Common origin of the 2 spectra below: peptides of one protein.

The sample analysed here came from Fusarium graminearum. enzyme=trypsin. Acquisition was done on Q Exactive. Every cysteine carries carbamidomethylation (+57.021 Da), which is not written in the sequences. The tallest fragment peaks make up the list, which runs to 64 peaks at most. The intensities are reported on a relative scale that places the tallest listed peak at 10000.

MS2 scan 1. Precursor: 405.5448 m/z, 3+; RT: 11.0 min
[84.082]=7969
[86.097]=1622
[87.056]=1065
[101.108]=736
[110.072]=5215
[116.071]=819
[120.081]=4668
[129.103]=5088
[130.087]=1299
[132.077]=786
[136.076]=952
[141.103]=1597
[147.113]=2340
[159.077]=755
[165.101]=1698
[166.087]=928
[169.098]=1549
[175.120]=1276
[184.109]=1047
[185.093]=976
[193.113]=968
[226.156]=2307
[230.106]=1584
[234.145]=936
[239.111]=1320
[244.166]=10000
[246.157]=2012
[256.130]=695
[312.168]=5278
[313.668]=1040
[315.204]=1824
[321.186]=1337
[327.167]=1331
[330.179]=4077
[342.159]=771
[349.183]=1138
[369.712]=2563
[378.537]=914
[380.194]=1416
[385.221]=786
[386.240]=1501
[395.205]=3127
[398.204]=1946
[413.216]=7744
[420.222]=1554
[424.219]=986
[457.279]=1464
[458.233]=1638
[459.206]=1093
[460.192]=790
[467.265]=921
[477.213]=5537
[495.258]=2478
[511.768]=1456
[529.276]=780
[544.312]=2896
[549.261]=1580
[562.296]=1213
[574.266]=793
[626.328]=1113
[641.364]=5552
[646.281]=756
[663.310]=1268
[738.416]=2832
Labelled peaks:
84.082	Imm-K-NH3
101.108	a1
129.103	y1-H2O
130.087	y1-NH3
147.113	y1
159.077	int. SA
169.098	b2-NH3
185.093	int. PS
226.156	y2-H2O
230.106	b5-H2O++
239.111	b5++
244.166	y2
256.130	int. PSA
312.168	b4-H2O
315.204	y3
321.186	y7++
327.167	int. PSAA
330.179	b4
369.712	y8++
386.240	y4
398.204	int. PSAAA
413.216	b5-CH4SO
424.219	int. PPSAA
457.279	y5
459.206	b5-H2O
460.192	b5-NH3
477.213	b5
495.258	int. PPSAAA
544.312	y6
574.266	b6
641.364	y7
738.416	y8
Possible peptides: {"KGGSM[Oxidation]PPSAAAPK": "99%"}

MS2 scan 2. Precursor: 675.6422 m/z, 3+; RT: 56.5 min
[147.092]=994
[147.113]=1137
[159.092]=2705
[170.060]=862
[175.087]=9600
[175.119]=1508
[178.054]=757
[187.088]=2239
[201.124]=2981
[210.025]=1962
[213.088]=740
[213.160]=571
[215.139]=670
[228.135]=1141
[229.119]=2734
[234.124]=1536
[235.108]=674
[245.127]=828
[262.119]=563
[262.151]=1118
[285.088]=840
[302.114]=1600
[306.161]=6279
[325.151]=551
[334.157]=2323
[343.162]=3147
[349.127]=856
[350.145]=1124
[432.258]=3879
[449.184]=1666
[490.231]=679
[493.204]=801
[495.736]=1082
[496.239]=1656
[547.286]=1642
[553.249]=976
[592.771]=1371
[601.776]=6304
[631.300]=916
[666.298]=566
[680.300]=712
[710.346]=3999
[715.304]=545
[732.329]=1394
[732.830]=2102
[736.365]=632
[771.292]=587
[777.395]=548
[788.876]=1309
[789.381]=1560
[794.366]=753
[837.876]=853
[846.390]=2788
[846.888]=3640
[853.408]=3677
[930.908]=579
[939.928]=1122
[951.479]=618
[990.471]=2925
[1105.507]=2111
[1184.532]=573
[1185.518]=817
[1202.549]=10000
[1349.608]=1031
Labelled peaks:
159.092	Imm-W
175.119	y1
201.124	int. DL-CO
213.088	int. PD
228.135	int. LN
229.119	int. DL
234.124	int. NF-CO
245.127	y2-NH3
262.119	int. NF
262.151	y2
302.114	int. WD
306.161	a2
334.157	b2
343.162	int. DLN
350.145	int. PDH
432.258	y4
449.184	b3
490.231	int. DLNF
493.204	int. PDHE[Methyl]
495.736	y8++
547.286	y5
553.249	y9++
592.771	y10-H2O++
601.776	y10++
666.298	y11-H2O++
710.346	y6
732.329	y12++
732.830	y12++ M+1
771.292	int. PDHE[Methyl]YD
788.876	y13++
789.381	y13++ M+1
837.876	y14-NH3++
846.390	y14++
846.888	y14++ M+1
853.408	y7
930.908	y15-NH3++
990.471	y8
1105.507	y9
1184.532	y10-H2O
1185.518	y10-NH3
1202.549	y10
1349.608	y11
Possible peptides: {"FWDLNFPDHE[Methyl]YDAVSR": "90%"}

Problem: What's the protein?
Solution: End binding 1 protein (FUG_LOCUS103818, A0A1B0P444, Gibberella zeae).

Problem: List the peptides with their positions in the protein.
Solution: FWDLNFPDHEYDAVSR (101-116), KGGSMPPSAAAPK (118-130).

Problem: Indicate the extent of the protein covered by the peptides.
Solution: 29 of 241 residues covered (12%).